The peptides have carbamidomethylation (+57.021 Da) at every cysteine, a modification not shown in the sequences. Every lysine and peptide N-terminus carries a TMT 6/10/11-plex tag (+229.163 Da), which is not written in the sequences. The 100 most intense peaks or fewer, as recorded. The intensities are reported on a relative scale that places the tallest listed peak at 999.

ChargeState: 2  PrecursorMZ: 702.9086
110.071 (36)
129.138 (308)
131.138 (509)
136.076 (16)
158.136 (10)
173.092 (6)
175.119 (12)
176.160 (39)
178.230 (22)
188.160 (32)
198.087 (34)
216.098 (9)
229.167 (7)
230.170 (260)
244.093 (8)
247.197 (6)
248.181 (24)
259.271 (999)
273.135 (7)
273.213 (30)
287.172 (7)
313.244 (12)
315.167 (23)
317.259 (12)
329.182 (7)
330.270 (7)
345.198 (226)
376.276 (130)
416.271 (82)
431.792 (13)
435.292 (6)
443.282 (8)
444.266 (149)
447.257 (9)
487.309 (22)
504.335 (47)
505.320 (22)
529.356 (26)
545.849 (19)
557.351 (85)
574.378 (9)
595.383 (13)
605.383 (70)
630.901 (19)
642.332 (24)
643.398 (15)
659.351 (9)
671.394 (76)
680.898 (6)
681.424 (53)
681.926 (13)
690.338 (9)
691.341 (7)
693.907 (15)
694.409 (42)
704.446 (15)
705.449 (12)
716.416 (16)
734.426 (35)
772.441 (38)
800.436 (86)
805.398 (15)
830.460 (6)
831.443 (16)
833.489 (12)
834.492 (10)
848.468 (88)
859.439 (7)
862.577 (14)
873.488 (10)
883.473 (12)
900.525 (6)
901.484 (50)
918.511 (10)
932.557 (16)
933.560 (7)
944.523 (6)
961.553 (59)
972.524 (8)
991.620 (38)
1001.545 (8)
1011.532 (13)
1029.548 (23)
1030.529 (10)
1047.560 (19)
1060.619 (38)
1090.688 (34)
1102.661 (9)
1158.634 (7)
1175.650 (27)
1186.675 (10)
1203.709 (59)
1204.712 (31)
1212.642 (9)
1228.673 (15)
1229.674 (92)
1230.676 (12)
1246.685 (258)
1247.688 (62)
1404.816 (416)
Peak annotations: 376.28 y1, 504.34 y2, 605.38 y3, 734.43 y4, 848.47 y5, 961.55 y6, 1060.62 y7, 345.20 b1, 444.27 b2, 557.35 b3, 671.39 b4, 800.44 b5, 901.48 b6, 1029.55 b7, 487.31 y2-NH3, 716.42 y4-H2O, 830.46 y5-H2O, 831.44 y5-NH3, 944.52 y6-NH3, 883.47 b6-H2O, 1011.53 b7-H2O, 416.27 a2, 529.36 a3, 643.40 a4, 772.44 a5, 873.49 a6, 1001.55 a7, 693.91 parent-H2O^2, 1404.82 parent, 230.17 tag ion, 129.14 reporter, 131.14 reporter
Best hit: DVINETQK
Estimated probability: 99%
Mods: only the fixed ones
Chemical formula: C55[13C]8H107N13[15N]2O20
Calculated mass: 1403.8026 Da
Share of listed intensity explained: 54%
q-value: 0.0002
Protein match: Uncharacterized protein YkgA (ykgA, O34497)
Position in protein: 36-43
Measured neutral mass: 1403.803 Da

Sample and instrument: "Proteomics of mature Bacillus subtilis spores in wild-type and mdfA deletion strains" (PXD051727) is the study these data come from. Derived from Bacillus subtilis PY79. Protein cleavage by trypsin. Recorded on Orbitrap Fusion.